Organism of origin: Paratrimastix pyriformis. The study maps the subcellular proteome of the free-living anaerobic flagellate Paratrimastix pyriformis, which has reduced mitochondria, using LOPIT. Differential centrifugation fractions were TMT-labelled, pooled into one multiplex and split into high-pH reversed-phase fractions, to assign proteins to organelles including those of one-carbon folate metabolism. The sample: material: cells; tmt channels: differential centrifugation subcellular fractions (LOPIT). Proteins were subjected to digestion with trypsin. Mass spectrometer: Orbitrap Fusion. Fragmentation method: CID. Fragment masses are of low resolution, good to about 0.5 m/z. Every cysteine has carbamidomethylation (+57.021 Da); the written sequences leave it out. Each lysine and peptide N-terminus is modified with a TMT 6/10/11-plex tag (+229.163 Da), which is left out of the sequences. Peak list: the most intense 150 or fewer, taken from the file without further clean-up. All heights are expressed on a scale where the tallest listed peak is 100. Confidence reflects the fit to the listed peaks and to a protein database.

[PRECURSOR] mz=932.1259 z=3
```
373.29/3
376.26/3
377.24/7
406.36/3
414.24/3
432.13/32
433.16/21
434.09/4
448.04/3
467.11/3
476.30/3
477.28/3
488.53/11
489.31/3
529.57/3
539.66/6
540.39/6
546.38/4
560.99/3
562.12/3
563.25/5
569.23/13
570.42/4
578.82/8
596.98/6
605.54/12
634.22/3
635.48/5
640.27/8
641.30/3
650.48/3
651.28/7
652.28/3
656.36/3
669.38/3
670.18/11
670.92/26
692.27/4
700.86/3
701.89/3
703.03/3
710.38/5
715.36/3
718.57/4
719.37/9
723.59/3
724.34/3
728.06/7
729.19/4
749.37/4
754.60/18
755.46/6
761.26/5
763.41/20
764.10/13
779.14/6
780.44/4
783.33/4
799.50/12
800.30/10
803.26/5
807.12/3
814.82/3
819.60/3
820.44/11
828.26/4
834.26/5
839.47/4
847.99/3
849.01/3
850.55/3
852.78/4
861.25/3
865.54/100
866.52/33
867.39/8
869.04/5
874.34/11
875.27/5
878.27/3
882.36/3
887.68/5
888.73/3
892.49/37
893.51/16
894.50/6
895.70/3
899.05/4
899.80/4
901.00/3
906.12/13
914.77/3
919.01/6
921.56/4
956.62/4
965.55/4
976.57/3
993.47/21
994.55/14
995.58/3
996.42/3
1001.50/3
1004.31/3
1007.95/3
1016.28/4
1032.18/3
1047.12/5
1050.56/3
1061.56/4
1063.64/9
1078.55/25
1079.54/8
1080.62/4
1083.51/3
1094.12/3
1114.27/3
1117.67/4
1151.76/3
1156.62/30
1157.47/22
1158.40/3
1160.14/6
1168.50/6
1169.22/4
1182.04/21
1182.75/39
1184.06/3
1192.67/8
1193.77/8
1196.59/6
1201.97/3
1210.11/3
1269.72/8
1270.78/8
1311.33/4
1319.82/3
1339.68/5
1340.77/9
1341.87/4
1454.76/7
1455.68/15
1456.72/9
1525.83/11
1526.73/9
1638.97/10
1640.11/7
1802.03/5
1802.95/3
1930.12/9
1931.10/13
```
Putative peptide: FVESSLWNFDALYQPQAHPCR (0.99)
Modifications: only the fixed ones; Chemical formula: C125[13C]4H185N32[15N]O35S; Calculated mass: 2793.3536 Da; Mass error: +0.8 ppm; Matched intensity: 53%; Protein: phenylalanine--tRNA ligase (PAPYR_1320, A0ABQ8UX44); Protein's organism: Paratrimastix pyriformis; Residues whose order the peaks leave open: S5-L6, P15-Q16, P19-R21
Annotation:
m/z 377.24: b1+
m/z 432.13: y3+
m/z 476.30: b2+
m/z 569.23: y4+
m/z 570.42: y4+ M+1
m/z 605.54: b3+
m/z 640.27: y5+
m/z 641.30: y5+ M+1
m/z 670.92: y11++
m/z 692.27: b4+
m/z 754.60: b11-H2O++
m/z 763.41: b11++
m/z 865.54: y7+
m/z 866.52: y7+ M+1
m/z 892.49: b6+
m/z 893.51: b6+ M+1
m/z 993.47: y8+
m/z 994.55: y8+ M+1
m/z 1078.55: b7+
m/z 1079.54: b7+ M+1
m/z 1156.62: y9+
m/z 1157.47: y9+ M+1
m/z 1160.14: y19++
m/z 1182.04: b18++
m/z 1192.67: b8+
m/z 1193.77: b8+ M+1
m/z 1269.72: y10+
m/z 1270.78: y10+ M+1
m/z 1339.68: b9+
m/z 1340.77: y11+
m/z 1341.87: y11+ M+1
m/z 1454.76: b10+
m/z 1455.68: y12+
m/z 1456.72: y12+ M+1
m/z 1525.83: b11+
m/z 1526.73: b11+ M+1
m/z 1638.97: b12+
m/z 1640.11: b12+ M+1
m/z 1802.03: b13+
m/z 1802.95: b13+ M+1
m/z 1930.12: b14+